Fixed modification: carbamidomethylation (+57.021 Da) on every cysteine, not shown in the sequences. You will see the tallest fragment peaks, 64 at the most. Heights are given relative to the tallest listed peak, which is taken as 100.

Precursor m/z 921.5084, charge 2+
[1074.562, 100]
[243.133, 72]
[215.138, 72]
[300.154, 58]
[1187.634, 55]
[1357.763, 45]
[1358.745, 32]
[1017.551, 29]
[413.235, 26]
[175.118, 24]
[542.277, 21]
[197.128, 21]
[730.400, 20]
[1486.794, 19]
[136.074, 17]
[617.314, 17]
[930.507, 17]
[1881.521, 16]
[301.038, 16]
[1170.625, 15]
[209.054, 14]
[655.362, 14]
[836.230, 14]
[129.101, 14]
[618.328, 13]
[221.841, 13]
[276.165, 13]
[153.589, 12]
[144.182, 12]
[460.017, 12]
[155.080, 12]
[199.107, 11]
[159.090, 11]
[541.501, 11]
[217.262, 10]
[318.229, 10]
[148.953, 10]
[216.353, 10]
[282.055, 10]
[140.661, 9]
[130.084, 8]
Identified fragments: 175.118 (y1), 276.165 (y2), 617.314 (y5), 730.400 (y6), 930.507 (y8), 1017.551 (y9), 1074.562 (y10), 1187.634 (y11), 1357.763 (y13), 1486.794 (y14), 243.133 (b2), 542.277 (b5), 655.362 (b6), 1170.625 (y11-NH3), 215.138 (a2), 300.154 (internal-LEG), 413.235 (internal-ILEG)
Peptide: EILEGLLGSSILGFHTR (0.99)
Molecular formula: C83H136N22O25 | From protein: Alpha,alpha-trehalose-phosphate synthase (UDP-forming) (NITMOv2_2494, A0A0K2GE99) | Organism: Nitrospira moscoviensis

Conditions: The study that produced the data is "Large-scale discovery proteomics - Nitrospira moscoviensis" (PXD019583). Sample organism: Nitrospira moscoviensis. Proteins were digested with trypsin. The mass spectrometer was Q Exactive.